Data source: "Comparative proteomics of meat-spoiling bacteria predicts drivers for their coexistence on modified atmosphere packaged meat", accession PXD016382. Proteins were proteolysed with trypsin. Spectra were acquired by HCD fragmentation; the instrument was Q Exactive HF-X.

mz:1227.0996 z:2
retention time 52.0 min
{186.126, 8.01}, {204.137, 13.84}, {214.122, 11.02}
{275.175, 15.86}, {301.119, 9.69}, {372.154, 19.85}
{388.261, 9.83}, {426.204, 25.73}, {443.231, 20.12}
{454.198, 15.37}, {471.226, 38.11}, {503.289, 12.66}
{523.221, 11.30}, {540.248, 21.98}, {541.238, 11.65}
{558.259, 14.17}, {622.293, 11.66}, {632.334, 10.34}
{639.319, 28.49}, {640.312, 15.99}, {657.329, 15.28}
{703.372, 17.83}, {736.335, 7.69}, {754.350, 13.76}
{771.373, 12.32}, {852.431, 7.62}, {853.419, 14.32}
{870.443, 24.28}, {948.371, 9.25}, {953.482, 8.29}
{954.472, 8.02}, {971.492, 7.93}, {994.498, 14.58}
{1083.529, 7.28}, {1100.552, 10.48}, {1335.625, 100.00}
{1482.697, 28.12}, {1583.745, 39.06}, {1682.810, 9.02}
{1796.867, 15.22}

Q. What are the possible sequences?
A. AGENVSVNVTFPEDYQAEDLAGK (0.99)

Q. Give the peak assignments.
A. 186.126 is y2-H2O+; 204.137 is y2+; 214.122 is int(NV); 275.175 is y3+; 301.119 is int(GEN); 372.154 is b4+; 388.261 is y4+; 443.231 is a5+; 454.198 is b5-NH3+; 471.226 is b5+; 503.289 is y5+; 540.248 is b6-H2O+; 541.238 is b6-NH3+; 558.259 is b6+; 632.334 is y6+; 639.319 is b7-H2O+; 657.329 is b7+; 703.372 is y7+; 754.350 is b8-NH3+; 771.373 is b8+; 852.431 is b9-H2O+; 853.419 is b9-NH3+; 870.443 is b9+; 953.482 is b10-H2O+; 954.472 is b10-NH3+; 971.492 is b10+; 994.498 is y9+; 1100.552 is b11-H2O+; 1335.625 is y12+; 1482.697 is y13+; 1583.745 is y14+; 1682.810 is y15+; 1796.867 is y16+

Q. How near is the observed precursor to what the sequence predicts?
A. The computed m/z is 1227.0770; the error is therefore +18.4 ppm.

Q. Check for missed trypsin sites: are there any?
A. Missed cleavages: none.

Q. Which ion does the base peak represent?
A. For m/z 1335.625, the assignment is y12+: the last 12 residues (PEDYQAEDLAGK), charge 1+.